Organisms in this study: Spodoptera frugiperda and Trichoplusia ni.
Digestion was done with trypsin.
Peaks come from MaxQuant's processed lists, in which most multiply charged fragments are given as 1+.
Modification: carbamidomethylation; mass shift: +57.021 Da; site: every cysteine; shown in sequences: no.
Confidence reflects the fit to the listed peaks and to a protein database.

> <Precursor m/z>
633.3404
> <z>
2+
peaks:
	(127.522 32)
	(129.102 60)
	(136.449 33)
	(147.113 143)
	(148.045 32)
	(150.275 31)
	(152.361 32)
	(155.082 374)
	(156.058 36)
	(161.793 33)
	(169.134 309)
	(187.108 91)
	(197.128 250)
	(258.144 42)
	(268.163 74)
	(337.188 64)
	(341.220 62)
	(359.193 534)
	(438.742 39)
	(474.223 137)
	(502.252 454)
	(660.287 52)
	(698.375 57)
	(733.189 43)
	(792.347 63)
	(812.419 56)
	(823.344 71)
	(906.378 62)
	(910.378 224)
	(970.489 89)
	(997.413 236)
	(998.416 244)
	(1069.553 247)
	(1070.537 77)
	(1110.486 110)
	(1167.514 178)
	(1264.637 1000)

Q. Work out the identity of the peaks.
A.
  147.11 y1
  502.25 y4
  698.38 y6
  812.42 y7
  970.49 y9
  1069.55 y10
  197.13 b2
  129.10 y1-H2O
  258.14 y2-H2O
  169.13 a2

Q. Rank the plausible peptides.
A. PVVSANPVPEEK
Match confidence: very strong, 99%

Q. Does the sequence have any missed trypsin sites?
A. Missed sites: 0.

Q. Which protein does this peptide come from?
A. Uncharacterized protein LOC113507535 (LOC113507535, A0A7E5WZ83, Trichoplusia ni), residues 483 to 494 (shared; other genes: 1).